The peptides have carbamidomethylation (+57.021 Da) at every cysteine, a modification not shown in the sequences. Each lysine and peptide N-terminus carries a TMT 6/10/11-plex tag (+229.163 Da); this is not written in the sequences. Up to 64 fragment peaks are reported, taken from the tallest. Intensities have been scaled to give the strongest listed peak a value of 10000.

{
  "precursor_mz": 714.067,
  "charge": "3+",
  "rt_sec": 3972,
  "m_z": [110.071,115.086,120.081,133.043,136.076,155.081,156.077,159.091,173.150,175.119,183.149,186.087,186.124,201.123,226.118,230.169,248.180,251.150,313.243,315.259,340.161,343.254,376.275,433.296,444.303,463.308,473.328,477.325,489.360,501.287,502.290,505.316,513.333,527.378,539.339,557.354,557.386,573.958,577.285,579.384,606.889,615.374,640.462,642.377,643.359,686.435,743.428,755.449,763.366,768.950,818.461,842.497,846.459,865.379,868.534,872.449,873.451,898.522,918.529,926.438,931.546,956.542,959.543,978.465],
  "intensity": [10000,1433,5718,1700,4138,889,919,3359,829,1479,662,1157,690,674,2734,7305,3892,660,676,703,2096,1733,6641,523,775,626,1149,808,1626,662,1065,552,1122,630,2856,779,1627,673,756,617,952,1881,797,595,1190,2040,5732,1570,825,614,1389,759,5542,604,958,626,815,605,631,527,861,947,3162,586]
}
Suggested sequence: ITLECLPQNVGFYK (confident, 99%)
Modifications: only the fixed ones
Elemental formula: C93[13C]8H160N20[15N]2O26S
Backbone bonds with an ion: 11 of 13
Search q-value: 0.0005
Protein: Glucosamine 6-phosphate N-acetyltransferase (Gnpnat1, Q9JK38)
Protein positions: 153-166
Organism: Mus musculus
Observed mass: 2139.179 Da
Fragment ions:
cleaved tag	230.17
y1	376.28
y4	743.43
imm F	120.08
b5	846.46
imm Y	136.08
b6	959.54
y2	539.34
internal-PQN	340.16
b4	686.44
b1	343.25
imm C(cam)	133.04
b3	557.39
a5	818.46
y6	956.54
a6	931.55
b2	444.30
y5	842.50
a1	315.26

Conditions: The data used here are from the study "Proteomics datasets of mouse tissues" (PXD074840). Taxonomy: Mus musculus. The sample: strain: C57BL/6N; sex: male and female mixed in TMT set. The proteins had been digested by trypsin. Spectra were acquired by HCD fragmentation; the instrument was Orbitrap Exploris 240.